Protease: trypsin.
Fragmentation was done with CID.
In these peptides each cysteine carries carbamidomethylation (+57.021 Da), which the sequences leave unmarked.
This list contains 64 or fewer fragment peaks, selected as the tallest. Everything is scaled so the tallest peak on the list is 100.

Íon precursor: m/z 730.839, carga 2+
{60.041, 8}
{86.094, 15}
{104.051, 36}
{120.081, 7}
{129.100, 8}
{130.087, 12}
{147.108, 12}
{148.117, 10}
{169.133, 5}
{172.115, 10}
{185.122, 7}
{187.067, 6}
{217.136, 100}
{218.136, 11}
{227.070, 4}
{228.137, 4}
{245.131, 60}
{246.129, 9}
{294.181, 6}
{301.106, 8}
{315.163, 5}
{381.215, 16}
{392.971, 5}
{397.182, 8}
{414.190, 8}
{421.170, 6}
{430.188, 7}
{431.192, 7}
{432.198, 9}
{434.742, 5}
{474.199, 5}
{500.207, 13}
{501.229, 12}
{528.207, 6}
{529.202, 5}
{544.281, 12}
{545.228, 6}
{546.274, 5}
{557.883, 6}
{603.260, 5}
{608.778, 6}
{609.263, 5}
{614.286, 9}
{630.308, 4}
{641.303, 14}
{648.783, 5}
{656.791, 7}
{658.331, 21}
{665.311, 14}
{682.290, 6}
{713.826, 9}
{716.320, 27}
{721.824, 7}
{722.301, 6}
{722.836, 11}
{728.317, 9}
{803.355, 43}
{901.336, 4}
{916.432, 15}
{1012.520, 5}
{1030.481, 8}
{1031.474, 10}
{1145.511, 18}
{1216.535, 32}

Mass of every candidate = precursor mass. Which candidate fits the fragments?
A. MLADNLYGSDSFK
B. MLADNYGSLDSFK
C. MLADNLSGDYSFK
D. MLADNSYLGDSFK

MLADNLSGDYSFK, labeled C.

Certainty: 99%
Peak annotations:
- imm L/I, 86.094
- imm M, 104.051
- imm F, 120.081
- y1-NH3, 130.087
- a2, 217.136
- b2, 245.131
- y2, 294.181
- internal NLS, 315.163
- y3, 381.215
- b4, 431.192
- b5-NH3, 528.207
- y4, 544.281
- y11²⁺, 608.778
- b6-NH3, 641.303
- b6, 658.331
- y12²⁺, 665.311
- y6, 716.320
- p-H2O²⁺, 721.824
- b7-NH3, 728.317
- y7, 803.355
- y8, 916.432
- y9, 1030.481
- y10, 1145.511
- y11, 1216.535